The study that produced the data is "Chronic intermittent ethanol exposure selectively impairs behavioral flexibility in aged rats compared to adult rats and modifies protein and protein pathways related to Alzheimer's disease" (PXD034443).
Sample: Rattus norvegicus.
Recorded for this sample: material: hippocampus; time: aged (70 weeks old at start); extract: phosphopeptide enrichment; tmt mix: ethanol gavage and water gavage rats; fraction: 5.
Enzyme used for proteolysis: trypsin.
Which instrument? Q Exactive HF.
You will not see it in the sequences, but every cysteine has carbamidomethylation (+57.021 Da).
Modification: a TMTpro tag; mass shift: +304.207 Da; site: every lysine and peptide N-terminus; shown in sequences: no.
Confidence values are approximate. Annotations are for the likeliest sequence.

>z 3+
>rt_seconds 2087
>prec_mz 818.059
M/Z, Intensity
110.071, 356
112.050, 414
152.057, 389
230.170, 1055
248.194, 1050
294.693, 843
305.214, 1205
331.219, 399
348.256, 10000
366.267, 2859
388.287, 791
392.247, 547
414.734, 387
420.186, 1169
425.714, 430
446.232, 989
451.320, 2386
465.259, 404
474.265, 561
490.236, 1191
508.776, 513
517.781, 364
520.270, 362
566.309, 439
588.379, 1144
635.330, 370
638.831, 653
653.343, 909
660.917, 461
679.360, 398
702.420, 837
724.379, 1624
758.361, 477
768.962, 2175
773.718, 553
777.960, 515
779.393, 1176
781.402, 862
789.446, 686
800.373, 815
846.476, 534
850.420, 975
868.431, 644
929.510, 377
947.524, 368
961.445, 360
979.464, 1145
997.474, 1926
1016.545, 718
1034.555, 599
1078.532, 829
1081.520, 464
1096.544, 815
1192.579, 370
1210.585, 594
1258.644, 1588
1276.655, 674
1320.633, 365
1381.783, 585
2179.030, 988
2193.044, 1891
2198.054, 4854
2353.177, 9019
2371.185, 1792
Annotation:
451.32  y1 +K
588.38  y2 +H
294.69  y2^2+
702.42  y3 +N
789.45  y4 +S
846.48  y5 +G
947.52  y6 +T
474.27  y6^2+
392.25  b1 +S
566.31  b3 +SS
653.34  b4 +S
724.38  b5 +A
781.40  b6 +G
868.43  b7 +S
997.47  b8 +E
1096.54  b9 +V
1210.59  b11 +GG
414.73  y5-18^2+
929.51  y6-18
465.26  y6-18^2+
1016.55  y7-98
508.78  y7-98^2+
1258.64  y10-98
679.36  y11-98^2+
635.33  b4-18
850.42  b7-18
979.46  b8-18
1078.53  b9-18
1192.58  b11-18
1320.63  b12-18
110.07  imm. H
305.21  whole tag
Putative peptide: SSSSAGSEVGGQS[+79.9663]TGSNHK
How sure: favoured
Next best: SSSSAGS[+79.9663]EVGGQSTGSNHK (outside chance); SSSSAGSEVGGQST[+79.9663]GSNHK (outside chance)